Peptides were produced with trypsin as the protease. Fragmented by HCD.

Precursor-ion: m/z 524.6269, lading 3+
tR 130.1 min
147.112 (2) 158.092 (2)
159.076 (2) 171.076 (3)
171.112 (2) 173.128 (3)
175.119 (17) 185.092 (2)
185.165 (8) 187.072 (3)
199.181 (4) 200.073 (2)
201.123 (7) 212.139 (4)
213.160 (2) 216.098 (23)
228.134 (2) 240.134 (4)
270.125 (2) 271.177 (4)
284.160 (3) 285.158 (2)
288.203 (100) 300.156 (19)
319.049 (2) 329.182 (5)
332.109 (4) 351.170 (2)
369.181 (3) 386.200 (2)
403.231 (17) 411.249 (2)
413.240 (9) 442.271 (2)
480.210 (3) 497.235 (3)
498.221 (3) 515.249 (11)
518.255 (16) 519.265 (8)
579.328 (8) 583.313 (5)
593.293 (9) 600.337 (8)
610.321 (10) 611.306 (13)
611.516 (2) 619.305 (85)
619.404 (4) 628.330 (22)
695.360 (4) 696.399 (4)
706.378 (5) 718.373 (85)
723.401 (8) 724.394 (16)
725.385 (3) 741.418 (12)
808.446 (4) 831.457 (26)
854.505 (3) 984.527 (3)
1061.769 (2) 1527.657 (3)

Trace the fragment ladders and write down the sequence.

The precursor at m/z 524.6269 with charge 3+ has a neutral mass of 1570.859 Da.

Beginning at water plus a proton (19.018), read the y ions from the C-terminus:
y1 175.119: +156.101 = R
y2 288.203: +113.084 = L/I
y3 403.231: +115.028 = D
y4 518.255: +115.024 = D
y5 619.305: +101.050 = T
y6 718.373: +99.068 = V
y7 831.457: +113.084 = L/I
Step from the final y ion to the whole peptide (MH+): 740.41 = an unread stretch

b series, read from the N-terminus, beginning at a proton (1.007):
b2 216.098: +215.091 = possibly N + T, or Q + S
b3 329.182: +113.084 = L/I
b4 386.200: +57.018 = G
b5 515.249: +129.049 = E
b6 628.330: +113.081 = L/I
b7 741.418: +113.088 = L/I
b8 854.505: +113.087 = L/I

That gives [gap 215.091]LGELLLVTDDLR; these steps do not settle the rest. I and L are not distinguished.

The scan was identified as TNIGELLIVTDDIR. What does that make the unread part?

- TN: calculated 215.091, observed 215.091
Peptide mass: 1570.857 Da (calculated).

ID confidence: firm
Interpreted peaks:
ion	m/z
y2+	288.20
y5+	619.31
y6+	718.37
y7+	831.46
b2+	216.10
b6+	628.33
internal-IGE	300.16
y1+	175.12
y3+	403.23
b7-NH3+	724.39
y4+	518.26
b6-NH3+	611.31
b7+	741.42
b5+	515.25
b6-H2O+	610.32
internal-IGEL	413.24
b7-H2O+	723.40
a6+	600.34
internal-IV-CO	185.17
internal-VT	201.12
b3+	329.18
y2-NH3+	271.18
internal-TDD	332.11
internal-GE	187.07
b5-NH3+	498.22
internal-VT-CO	173.13
b8+	854.51
b5-H2O+	497.24
b4-NH3+	369.18
b4+	386.20
internal-NI	228.13
internal-IV	213.16
y1-NH3+	158.09
internal-GE-CO	159.08
internal-NIG	285.16
internal-IG	171.11